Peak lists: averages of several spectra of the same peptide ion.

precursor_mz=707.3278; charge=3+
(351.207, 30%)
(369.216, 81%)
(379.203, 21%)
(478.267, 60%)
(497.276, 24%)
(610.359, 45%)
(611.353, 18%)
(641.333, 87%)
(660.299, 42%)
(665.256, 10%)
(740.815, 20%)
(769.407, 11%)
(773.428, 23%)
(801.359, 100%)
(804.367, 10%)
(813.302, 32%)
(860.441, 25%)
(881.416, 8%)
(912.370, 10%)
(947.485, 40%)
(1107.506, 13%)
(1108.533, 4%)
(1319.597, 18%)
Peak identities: 369.216 is y(3)+, 497.276 is y(4)+, 610.359 is y(5)+, 773.428 is y(6)+, 860.441 is y(7)+, 947.485 is y(8)+, 1107.506 is y(9)+, 1319.597 is y(11)+, 660.299 is y(11)++, 379.203 is b(4)+, 478.267 is b(5)+, 641.333 is b(6)+, 801.359 is b(7)+, 351.207 is y(3)-H2O+, 665.256 is b(12)-H2O++, 611.353 is y(5)+ M+1
ID: HAAVVYC[+57.0215]PDC[+57.0215]SSYLQPPR (very strong)
Mods: carbamidomethylation on C7 and carbamidomethylation on C10; Formula: C92H138N26O28S2; Intensity explained: 87%; Order not fixed by the main ion series: H1-V4, P8-D9, P16-R18

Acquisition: The analysed material came from Zea mays. Fragmented by CID.